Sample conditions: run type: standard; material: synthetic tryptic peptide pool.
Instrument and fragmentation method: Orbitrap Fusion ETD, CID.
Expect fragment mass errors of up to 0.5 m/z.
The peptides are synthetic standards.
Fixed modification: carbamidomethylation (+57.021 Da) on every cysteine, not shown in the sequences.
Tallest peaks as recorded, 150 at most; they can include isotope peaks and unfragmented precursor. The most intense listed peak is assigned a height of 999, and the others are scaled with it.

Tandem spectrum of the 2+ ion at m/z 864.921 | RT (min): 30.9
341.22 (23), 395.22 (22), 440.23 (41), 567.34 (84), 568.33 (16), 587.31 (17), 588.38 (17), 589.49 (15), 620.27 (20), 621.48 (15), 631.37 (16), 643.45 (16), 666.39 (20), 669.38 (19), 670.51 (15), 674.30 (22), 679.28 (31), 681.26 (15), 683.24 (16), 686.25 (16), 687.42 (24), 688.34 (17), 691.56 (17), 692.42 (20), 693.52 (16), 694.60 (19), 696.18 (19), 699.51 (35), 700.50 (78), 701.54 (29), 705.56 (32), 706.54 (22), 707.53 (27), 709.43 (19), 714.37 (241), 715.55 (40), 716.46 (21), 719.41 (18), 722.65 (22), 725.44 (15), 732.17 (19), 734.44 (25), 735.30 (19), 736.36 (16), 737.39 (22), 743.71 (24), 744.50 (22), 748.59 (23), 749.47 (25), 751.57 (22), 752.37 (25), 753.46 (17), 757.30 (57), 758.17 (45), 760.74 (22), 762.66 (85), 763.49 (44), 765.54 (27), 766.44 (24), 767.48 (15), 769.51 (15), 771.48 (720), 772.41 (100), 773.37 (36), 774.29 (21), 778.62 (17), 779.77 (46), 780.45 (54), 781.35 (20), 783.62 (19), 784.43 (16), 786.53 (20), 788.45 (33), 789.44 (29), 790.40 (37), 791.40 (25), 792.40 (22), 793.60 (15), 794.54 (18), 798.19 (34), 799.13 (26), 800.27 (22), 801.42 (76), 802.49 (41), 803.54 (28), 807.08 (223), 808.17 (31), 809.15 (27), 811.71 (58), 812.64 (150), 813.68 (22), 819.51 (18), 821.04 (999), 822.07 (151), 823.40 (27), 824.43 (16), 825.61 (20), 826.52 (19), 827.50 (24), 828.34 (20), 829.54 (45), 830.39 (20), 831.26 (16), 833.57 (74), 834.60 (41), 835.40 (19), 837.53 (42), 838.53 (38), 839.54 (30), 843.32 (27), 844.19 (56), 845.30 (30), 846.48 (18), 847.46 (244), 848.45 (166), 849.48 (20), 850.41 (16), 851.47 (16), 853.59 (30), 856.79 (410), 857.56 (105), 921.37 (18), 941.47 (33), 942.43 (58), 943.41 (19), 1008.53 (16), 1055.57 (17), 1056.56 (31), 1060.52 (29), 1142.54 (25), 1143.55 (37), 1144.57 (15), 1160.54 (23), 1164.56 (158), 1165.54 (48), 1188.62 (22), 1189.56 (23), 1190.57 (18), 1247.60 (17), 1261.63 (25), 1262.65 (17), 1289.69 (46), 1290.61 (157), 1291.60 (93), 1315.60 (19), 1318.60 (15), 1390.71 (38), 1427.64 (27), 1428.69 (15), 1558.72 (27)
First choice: GLEQIERDNSFHNVA, 98%
Modified residues: none
Calculated mass: 1727.8227 Da
Explained intensity: 9%
Measured neutral mass: 1727.827 Da
Order not shown by the fragments: G1-L2, E3-I5, E6-D8, H12-A15
Assigned peaks: 440.23 is y(4)+, 674.30 is y(6)+, 788.45 is y(7)+, 856.79 is precursor-NH3++, 941.47 is b(8)+, 1142.54 is b(10)+, 1188.62 is y(10)+, 1289.69 is b(11)+, 1558.72 is y(13)+